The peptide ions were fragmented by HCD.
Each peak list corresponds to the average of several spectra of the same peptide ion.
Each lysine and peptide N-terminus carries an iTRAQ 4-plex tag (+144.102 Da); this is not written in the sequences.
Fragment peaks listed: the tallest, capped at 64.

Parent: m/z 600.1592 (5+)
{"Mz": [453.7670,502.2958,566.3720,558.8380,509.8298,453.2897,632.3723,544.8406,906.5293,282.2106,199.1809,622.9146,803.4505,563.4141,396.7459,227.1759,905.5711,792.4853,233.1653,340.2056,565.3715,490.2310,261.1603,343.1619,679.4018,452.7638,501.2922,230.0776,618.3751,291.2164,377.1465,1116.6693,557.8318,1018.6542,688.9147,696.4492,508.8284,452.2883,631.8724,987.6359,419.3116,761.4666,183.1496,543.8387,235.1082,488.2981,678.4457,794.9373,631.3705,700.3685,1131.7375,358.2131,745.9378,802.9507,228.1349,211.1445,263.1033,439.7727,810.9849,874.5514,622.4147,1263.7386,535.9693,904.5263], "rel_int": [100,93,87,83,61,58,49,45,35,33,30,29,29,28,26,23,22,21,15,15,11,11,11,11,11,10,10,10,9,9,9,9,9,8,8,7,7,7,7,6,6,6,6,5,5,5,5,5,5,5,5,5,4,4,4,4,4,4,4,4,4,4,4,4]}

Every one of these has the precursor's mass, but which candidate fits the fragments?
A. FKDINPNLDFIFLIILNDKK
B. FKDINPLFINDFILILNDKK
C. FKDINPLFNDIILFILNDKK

Option B, FKDINPLFINDFILILNDKK.

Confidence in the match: 0.99
Explained peaks:
| m/z | ion |
|---|---|
| 291.2164 | y1 |
| 563.4141 | y2 |
| 282.2106 | y2^2 |
| 678.4457 | y3 |
| 905.5711 | y5 |
| 453.2897 | y5^2 |
| 1018.6542 | y6 |
| 509.8298 | y6^2 |
| 1131.7375 | y7 |
| 566.3720 | y7^2 |
| 622.9146 | y8^2 |
| 696.4492 | y9^2 |
| 810.9849 | y11^2 |
| 679.4018 | b3 |
| 340.2056 | b3^2 |
| 792.4853 | b4 |
| 396.7459 | b4^2 |
| 906.5293 | b5 |
| 453.7670 | b5^2 |
| 502.2958 | b6^2 |
| 1116.6693 | b7 |
| 558.8380 | b7^2 |
| 1263.7386 | b8 |
| 632.3723 | b8^2 |
| 688.9147 | b9^2 |
| 745.9378 | b10^2 |
| 803.4505 | b11^2 |
| 794.9373 | b11-NH3^2 |
| 183.1496 | PL-CO internal |
| 199.1809 | IL-CO internal |
| 211.1445 | PL internal |
| 227.1759 | IL internal |
| 228.1349 | IN internal |
| 230.0776 | ND internal |
| 233.1653 | LF-CO internal |
| 235.1082 | DF-CO internal |
| 261.1603 | LF internal |
| 263.1033 | DF internal |
| 343.1619 | DIN internal |
| 358.2131 | PLF internal |
| 377.1465 | NDF internal |
| 490.2310 | FIND internal |
| 700.3685 | PLFIND internal |